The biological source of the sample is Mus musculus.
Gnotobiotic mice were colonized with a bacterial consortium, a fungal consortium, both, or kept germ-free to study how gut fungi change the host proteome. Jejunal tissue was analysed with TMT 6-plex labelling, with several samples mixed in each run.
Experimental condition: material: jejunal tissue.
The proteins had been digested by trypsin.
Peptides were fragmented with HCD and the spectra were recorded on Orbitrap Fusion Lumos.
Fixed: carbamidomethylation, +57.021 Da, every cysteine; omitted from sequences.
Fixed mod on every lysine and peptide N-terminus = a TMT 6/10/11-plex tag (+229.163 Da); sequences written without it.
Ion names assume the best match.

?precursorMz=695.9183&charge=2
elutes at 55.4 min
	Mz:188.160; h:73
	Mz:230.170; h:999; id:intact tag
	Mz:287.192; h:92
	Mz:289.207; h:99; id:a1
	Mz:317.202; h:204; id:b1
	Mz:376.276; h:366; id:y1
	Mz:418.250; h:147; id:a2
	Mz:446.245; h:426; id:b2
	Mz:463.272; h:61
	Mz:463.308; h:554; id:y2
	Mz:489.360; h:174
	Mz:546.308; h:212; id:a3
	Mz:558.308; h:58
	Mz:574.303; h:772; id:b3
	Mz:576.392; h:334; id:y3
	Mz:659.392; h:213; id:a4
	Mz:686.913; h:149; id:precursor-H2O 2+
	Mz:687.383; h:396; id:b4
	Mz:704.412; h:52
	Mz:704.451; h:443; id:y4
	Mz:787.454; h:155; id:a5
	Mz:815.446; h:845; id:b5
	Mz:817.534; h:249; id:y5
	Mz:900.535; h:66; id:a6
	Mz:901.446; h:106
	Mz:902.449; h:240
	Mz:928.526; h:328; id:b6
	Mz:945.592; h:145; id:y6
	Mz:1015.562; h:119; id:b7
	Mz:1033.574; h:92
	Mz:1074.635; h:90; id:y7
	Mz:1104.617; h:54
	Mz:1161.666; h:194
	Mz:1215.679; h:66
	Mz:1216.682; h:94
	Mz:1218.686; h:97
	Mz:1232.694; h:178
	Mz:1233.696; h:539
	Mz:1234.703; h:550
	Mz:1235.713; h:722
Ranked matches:
1. SEQIQISK	very high
Modifications: only the fixed ones
Elemental formula: C55[13C]8H109N13[15N]2O19
Calculated mass: 1389.8233 Da
Mass error: -0.9 ppm
Matched intensity: 68%
Cleavages seen: 7 of 7
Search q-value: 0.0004
Source protein: Keratin, type I cytoskeletal 19 (Krt19, P19001)
Location: 289-296
Taxon: Mus musculus
Neutral mass: 1389.822 Da
Order not fixed by the main ion series: none